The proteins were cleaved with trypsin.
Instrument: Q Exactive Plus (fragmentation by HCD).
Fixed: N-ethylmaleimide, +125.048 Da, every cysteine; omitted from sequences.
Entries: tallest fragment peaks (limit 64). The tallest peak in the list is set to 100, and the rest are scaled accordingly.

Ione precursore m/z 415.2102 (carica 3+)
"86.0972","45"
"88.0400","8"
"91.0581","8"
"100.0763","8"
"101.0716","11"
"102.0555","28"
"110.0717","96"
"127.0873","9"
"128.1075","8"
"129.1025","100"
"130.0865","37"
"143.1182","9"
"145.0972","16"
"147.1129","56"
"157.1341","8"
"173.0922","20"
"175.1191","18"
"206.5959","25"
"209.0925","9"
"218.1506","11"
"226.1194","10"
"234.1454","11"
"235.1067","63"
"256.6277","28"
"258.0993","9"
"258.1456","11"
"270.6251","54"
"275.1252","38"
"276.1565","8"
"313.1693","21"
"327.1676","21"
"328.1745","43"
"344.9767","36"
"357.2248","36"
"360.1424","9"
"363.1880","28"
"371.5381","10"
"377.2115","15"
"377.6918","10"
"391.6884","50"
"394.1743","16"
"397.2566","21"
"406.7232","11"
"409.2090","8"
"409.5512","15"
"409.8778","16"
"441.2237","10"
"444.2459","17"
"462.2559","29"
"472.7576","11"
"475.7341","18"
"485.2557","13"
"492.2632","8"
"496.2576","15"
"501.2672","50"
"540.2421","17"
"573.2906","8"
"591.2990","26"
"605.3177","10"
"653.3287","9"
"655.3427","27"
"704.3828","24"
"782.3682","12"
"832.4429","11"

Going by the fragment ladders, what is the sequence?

Precursor: m/z 415.2102; charge: 3+; neutral mass: 1242.609 Da.

For the y series, read from the C-terminus and start from water plus a proton (19.018):
y1 147.1129: +128.0951 = K
y2 276.1565: +129.0436 = E
y3 363.1880: +87.0315 = S
y4 462.2559: +99.0679 = V
y5 591.2990: +129.0431 = E
y6 704.3828: +113.0838 = L/I
y 832.4429: +128.0601 = perhaps Q, or A + G (order unknown)
Gap from the last y ion to MH+: 411.17 = residues not identified by this step

b ladder as read from the N-terminus, with a proton (1.007) as the base:
b2 275.1252: +274.1179 = tentatively H + H
b 540.2421: +265.1169 = perhaps H + Q (order unknown)
b 653.3287: +113.0866 = L/I
b 782.3682: +129.0395 = E

Between the cleavages of b 275.1252 and y 832.4429, by the precursor mass: 137.06 = H

That gives <gap 274.1179>H<gap 128.0601>LEVSEK; these steps do not settle the rest. Each L may be isoleucine.

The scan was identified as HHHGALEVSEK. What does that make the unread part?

274.1179 = HH (calculated 274.118)
128.0601 = GA (calculated 128.059)
Whole peptide: calculated 1242.611 Da, measured 1242.609.

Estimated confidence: 99%
Fragment ions:
86.10,L/I immonium
102.06,E immonium
110.07,H immonium
129.10,y1-H2O
130.09,y1-NH3
147.11,y1
173.09,y3-H2O++
206.60,b3++
235.11,b4++
258.15,y2-H2O
270.63,b5++
275.13,b2
276.16,y2
327.17,b6++
363.19,y3
391.69,b7++
394.17,b3-H2O
409.21,prec-H2O+++
441.22,b8++
444.25,y4-H2O
462.26,y4
475.73,b9-H2O++
485.26,y9++
540.24,b5
573.29,y5-H2O
591.30,y5
653.33,b6
704.38,y6
782.37,b7
832.44,y8